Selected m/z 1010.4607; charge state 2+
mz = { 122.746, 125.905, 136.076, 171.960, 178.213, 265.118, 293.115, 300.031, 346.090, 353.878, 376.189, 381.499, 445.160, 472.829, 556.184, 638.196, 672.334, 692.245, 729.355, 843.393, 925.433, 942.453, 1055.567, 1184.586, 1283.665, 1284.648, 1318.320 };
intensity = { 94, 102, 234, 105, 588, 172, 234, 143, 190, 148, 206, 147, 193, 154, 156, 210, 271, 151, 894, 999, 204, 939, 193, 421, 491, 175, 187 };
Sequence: YEDDDVVEIVNGPAQNDK
Certainty: 99%
Modifications: none
Elemental formula: C85H130N22O35
Precursor mass error: -0.0 ppm
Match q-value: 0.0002
Taxon: Trichoplusia ni
Neutral mass: 2018.907 Da
Assigned peaks:
376.189	y3
672.334	y6
729.355	y7
843.393	y8
942.453	y9
1055.567	y10
1184.586	y11
1283.665	y12
293.115	b2
638.196	b5
925.433	y9-NH3
265.118	a2
346.090	int(DDD)
445.160	int(DDDV)
136.076	immonium Y

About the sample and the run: Species in the dataset: Spodoptera frugiperda and Trichoplusia ni. Sample conditions: strain: High Five; material: cells; extract: tryptic peptides, high pH reversed-phase prefractionated; method: MaxQuant Andromeda peak list, HCD FTMS. Enzyme used for proteolysis: trypsin. The software merged each recognised isotope cluster into one peak at charge 1.